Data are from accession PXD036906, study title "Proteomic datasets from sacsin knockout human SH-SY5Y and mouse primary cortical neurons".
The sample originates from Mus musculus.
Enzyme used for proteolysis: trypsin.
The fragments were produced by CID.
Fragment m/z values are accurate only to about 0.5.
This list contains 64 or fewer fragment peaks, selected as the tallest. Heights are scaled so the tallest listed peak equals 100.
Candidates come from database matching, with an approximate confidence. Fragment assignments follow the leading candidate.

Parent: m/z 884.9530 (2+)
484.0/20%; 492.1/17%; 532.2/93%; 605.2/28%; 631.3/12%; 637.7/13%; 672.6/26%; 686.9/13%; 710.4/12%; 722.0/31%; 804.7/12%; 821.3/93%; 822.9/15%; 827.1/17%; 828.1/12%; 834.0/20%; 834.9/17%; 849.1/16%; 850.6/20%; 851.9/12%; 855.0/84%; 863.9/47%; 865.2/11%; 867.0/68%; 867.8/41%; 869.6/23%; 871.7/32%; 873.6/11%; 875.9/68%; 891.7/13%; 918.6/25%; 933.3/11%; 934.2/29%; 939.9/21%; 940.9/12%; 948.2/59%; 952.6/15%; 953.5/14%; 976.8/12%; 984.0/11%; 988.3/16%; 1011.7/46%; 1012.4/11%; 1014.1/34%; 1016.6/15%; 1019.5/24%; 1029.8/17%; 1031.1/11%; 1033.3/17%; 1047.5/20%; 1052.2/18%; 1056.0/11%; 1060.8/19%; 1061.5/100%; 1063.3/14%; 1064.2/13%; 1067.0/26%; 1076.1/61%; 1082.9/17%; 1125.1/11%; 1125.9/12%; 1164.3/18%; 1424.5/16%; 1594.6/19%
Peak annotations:
948.2: y8
1063.3: y9 +D
532.2: y9(2+)
1424.5: y12 +FLT
492.1: b2 +(tmt)-DF
821.3: b5 +LTD
934.2: b6 +L
1033.3: b7 +V
1594.6: b12
605.2: y5 or b3
875.9: precursor-18(2+)
Leading candidate: (tmt)-DFLTDLVMSEVDR, confident
Precursor error: -0.1 ppm | Share of listed intensity explained: 27% | Backbone bonds with an ion: 7 of 12 | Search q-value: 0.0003 | Source protein: RAS protein activator like 2 (Rasal2, E9PW37) | Order taken from the database: L3-T4, M8-D12